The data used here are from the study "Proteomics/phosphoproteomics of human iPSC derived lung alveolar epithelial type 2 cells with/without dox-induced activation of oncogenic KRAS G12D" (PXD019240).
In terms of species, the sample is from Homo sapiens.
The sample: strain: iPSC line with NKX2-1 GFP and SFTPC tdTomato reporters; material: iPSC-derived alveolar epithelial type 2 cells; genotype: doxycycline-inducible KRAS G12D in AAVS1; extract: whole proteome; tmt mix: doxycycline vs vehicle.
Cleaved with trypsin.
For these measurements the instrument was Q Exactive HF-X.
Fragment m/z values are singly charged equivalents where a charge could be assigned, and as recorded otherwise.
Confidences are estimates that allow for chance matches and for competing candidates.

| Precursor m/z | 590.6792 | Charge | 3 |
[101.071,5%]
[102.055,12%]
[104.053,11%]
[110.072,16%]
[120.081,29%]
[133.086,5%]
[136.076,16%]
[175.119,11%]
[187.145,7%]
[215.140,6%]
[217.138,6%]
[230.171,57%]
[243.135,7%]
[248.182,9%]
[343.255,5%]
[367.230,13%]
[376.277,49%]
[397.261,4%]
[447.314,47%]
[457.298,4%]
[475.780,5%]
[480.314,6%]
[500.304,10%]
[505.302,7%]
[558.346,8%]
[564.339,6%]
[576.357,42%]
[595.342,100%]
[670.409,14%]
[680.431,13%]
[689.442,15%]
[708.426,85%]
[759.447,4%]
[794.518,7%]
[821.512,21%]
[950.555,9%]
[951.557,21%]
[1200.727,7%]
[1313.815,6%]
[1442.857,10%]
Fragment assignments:
* 376.28 = y(1) +K(tmt)
* 447.31 = y(2) +A
* 576.36 = y(3) +E
* 689.44 = y(4) +L
* 367.23 = b(1) +(tmt)-H
* 480.31 = b(2) +L
* 595.34 = b(3) +D
* 708.43 = b(4) +L
* 821.51 = b(5) +I
* 950.56 = b(6) +E
* 475.78 = b(6)^2+
* 558.35 = y(3)-18
* 680.43 = a(4)
* 215.14 = int. IE-28
* 243.14 = int. IE
* 102.06 = imm(E)
* 104.05 = imm(M)
* 110.07 = imm(H)
* 230.17 = whole tag
Candidate: (tmt)-HLDLIEMLEAK(tmt), 99%
Modifications: a TMT 6/10/11-plex tag on the N-terminus and a TMT 6/10/11-plex tag on K11
Precursor error: -0.3 ppm
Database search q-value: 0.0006
Protein match: Structural maintenance of chromosomes protein 5 (SMC5, Q8IY18)
Protein positions: 259-269
Observed mass: 1769.016 Da
Order not fixed by the main ion series: none